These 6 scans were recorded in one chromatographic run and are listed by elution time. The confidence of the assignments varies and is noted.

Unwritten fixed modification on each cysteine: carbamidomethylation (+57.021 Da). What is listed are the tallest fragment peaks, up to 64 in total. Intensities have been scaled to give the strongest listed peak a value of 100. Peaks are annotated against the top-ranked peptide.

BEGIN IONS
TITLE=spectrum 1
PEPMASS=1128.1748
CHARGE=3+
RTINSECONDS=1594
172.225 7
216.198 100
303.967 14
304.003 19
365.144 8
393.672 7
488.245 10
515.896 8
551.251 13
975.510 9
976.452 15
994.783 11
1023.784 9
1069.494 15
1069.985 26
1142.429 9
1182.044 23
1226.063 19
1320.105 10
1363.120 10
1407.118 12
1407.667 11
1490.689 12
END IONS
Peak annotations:
* 975.510 = y9
* 488.245 = y9^2
* 1069.494 = y21^2
* 1182.044 = y23^2 +PQ
* 1363.120 = y27^2
* 1490.689 = y30^2 +PAS
* 551.251 = b6-H2O
Call: EPSSPASSSTSPQPQTSESGQSSSSPPSSHKPEP as its M+2 isotope
Confidence: toss-up

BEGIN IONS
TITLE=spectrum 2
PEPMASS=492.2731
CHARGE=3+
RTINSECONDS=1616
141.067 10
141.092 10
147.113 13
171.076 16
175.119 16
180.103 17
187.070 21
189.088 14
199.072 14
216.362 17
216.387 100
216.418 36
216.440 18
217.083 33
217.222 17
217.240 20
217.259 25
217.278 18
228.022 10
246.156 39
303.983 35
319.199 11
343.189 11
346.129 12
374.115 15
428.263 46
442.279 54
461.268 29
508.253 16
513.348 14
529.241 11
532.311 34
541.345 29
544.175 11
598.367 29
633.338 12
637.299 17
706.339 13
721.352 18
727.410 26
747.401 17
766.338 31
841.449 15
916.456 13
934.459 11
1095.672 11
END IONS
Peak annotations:
* 147.113 = y1 +K
* 461.268 = y5
* 532.311 = y6 +A
* 747.401 = y8 +NT
* 442.279 = b4
* 541.345 = b5 +V
* 598.367 = b6 +G
* 727.410 = b7 +E
* 841.449 = b8 +N
* 508.253 = y11-NH3^2
* 513.348 = a5
Call: RATIVGENTAGGTVK as its M+1 isotope
Confidence: near certain
Explained intensity: 28%

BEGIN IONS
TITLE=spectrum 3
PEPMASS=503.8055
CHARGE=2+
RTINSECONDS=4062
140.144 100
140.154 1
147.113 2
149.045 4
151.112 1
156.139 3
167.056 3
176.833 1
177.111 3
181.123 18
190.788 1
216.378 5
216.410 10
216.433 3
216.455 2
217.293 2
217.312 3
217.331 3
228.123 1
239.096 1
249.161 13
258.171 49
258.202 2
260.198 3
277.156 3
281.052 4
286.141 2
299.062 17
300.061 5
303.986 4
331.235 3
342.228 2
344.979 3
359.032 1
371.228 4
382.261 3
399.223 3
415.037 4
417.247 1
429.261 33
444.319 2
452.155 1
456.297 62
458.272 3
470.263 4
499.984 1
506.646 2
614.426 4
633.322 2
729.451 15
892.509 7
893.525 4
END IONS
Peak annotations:
* 147.113 = y1 +K
* 260.198 = y2 +I
* 331.235 = y3 +A
* 444.319 = y4 +L
* 614.426 = y6 +AV
* 729.451 = y7 +D
* 892.509 = y8 +Y
* 277.156 = b2 +IY
* 249.161 = a2
Call: IYDAVLAIK as its M+1 isotope
Confidence: very likely
Explained intensity: 12%

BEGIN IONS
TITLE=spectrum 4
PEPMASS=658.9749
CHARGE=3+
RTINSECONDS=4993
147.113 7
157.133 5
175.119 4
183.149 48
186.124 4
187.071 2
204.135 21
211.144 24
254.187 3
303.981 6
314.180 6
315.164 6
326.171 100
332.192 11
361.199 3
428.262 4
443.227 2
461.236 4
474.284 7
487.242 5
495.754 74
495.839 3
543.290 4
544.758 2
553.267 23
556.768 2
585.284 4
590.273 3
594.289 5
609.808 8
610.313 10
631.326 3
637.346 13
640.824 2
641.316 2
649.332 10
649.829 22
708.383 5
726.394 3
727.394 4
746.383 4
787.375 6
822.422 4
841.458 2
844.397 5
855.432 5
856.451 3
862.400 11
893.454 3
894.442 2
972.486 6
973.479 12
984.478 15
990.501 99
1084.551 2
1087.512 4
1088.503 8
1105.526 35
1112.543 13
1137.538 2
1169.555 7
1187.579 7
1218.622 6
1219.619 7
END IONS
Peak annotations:
* 175.119 = y1 +R
* 361.199 = y2 +W
* 474.284 = y3 +L
* 637.346 = y4 +Y
* 708.383 = y5 +A
* 822.422 = y6 +N
* 1137.538 = y9 +GEE
* 157.133 = a2
Call: ALYNDM[+15.9949]LGEENAYLWR as its M+1 isotope
Confidence: very likely
Explained intensity: 6%

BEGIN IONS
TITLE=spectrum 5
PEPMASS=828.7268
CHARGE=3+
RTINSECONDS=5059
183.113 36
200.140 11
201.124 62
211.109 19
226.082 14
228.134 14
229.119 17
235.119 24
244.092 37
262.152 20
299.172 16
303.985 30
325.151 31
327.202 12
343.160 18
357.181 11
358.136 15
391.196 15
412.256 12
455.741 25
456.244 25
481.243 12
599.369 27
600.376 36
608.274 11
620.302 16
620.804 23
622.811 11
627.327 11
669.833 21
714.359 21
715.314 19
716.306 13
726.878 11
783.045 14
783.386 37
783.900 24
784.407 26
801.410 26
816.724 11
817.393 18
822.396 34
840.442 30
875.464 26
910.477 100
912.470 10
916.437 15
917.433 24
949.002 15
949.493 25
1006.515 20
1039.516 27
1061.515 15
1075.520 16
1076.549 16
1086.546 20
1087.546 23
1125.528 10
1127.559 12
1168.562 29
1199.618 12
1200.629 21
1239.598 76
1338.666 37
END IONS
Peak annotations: none
Call: unassigned

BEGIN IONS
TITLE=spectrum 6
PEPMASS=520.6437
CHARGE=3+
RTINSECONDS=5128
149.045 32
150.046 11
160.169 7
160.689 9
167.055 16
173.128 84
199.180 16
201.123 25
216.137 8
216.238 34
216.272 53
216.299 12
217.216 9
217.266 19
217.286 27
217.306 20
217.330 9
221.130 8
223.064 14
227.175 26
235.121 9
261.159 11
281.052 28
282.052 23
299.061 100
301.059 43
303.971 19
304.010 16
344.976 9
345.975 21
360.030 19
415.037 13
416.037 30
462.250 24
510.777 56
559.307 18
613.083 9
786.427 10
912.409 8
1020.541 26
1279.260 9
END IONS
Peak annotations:
* 462.250 = y4
* 559.307 = y5 +P
* 786.427 = y7 +NI
* 1020.541 = y9 +PH
* 510.777 = y9^2
* 201.123 = b2 +SI
* 173.128 = a2
Call: SILLLPHNIPDSLK
Confidence: very likely
Explained intensity: 26%
Termini: one end was not made by the enzyme

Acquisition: Sample from Danio rerio. Experimental condition: material: photoreceptor outer segments (retina); genotype: bbs1 knockout; time: adult, 5 months; extract: sucrose gradient enriched outer segments. Digestion: trypsin. Setup: Q Exactive HF, HCD.